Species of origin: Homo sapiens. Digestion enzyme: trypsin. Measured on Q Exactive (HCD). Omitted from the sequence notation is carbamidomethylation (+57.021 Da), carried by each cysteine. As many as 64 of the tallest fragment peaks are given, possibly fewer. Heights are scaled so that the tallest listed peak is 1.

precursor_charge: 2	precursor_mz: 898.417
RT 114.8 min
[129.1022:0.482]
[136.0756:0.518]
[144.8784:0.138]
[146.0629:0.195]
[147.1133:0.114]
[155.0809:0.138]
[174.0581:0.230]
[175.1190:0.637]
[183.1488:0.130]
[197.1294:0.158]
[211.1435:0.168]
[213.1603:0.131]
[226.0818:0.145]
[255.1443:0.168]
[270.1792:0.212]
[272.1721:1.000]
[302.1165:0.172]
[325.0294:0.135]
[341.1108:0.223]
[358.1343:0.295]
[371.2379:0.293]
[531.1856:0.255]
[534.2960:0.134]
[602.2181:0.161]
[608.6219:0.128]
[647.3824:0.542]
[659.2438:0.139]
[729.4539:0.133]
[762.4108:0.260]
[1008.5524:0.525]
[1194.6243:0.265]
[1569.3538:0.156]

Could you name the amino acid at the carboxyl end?
Arginine, symbol R.

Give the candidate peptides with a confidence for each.
[+42.0106]-MQNDAGEFVDLYVPR
Match confidence: 99%
Also possible: n/a

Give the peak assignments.
136.0756: Imm-Y, 146.0629: a1, 174.0581: b1, 175.1190: y1, 197.1294: VP internal, 255.1443: y2-17, 272.1721: y2, 302.1165: b2, 358.1343: QND internal, 371.2379: y3, 531.1856: b4, 534.2960: y4, 602.2181: b5, 647.3824: y5, 659.2438: b6, 762.4108: y6, 1008.5524: y8, 1194.6243: y10

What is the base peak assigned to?
The ion y2 gives the peak at m/z 272.1721; it corresponds to the last 2 residues (PR), charge 1+.

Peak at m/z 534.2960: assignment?
The ion at m/z 534.2960 is y4, corresponding to the last 4 residues (YVPR), charge 1+.